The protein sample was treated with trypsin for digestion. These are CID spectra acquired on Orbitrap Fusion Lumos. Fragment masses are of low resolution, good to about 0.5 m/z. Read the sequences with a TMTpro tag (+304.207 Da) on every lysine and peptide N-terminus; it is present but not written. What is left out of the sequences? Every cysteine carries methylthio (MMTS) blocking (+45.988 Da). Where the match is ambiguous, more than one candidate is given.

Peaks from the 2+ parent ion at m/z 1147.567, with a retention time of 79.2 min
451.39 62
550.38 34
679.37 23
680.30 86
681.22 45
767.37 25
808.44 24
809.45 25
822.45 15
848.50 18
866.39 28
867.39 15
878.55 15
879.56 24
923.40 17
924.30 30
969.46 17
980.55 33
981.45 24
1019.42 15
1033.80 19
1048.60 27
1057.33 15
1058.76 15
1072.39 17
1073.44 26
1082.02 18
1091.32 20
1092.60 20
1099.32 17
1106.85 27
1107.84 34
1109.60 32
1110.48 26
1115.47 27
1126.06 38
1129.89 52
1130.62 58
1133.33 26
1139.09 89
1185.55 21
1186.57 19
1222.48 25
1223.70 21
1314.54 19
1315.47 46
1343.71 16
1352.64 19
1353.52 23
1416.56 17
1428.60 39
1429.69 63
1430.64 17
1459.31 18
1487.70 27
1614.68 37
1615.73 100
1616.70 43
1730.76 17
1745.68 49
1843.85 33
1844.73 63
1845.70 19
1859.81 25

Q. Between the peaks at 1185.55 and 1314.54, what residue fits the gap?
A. Difference 128.99, in line with glutamate (E) (residue mass 129.04).

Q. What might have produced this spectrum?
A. MEDSVGCLETAEEVK
Posterior probability: 0.99

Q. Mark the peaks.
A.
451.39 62 y1+
550.38 34 y2+
679.37 23 y3+
680.30 86 b3+
681.22 45 b3+ M+1
767.37 25 b4+
808.44 24 y4+
809.45 25 unknown
822.45 15 unknown
848.50 18 b5-H2O+
866.39 28 b5+
867.39 15 b5+ M+1
878.55 15 unknown
879.56 24 y5+
923.40 17 b6+
924.30 30 unknown
969.46 17 unknown
980.55 33 y6+
981.45 24 y6+ M+1
1019.42 15 unknown
1033.80 19 unknown
1048.60 27 unknown
1057.33 15 unknown
1058.76 15 unknown
1072.39 17 b7+
1073.44 26 unknown
1082.02 18 unknown
1091.32 20 unknown
1092.60 20 y7-NH3+
1099.32 17 unknown
1106.85 27 unknown
1107.84 34 unknown
1109.60 32 y7+
1110.48 26 y7+ M+1
1115.47 27 unknown
1126.06 38 unknown
1129.89 52 unknown
1130.62 58 unknown
1133.33 26 unknown
1139.09 89 unknown
1185.55 21 b8+
1186.57 19 b8+ M+1
1222.48 25 unknown
1223.70 21 unknown
1314.54 19 b9+
1315.47 46 unknown
1343.71 16 unknown
1352.64 19 unknown
1353.52 23 unknown
1416.56 17 unknown
1428.60 39 y10+
1429.69 63 unknown
1430.64 17 unknown
1459.31 18 unknown
1487.70 27 unknown
1614.68 37 y12+
1615.73 100 b12+
1616.70 43 b12+ M+1
1730.76 17 unknown
1745.68 49 unknown
1843.85 33 b14+
1844.73 63 unknown
1845.70 19 unknown
1859.81 25 unknown

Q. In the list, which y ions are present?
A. y1, y2, y3, y4, y5, y6, y7, y10 and y12.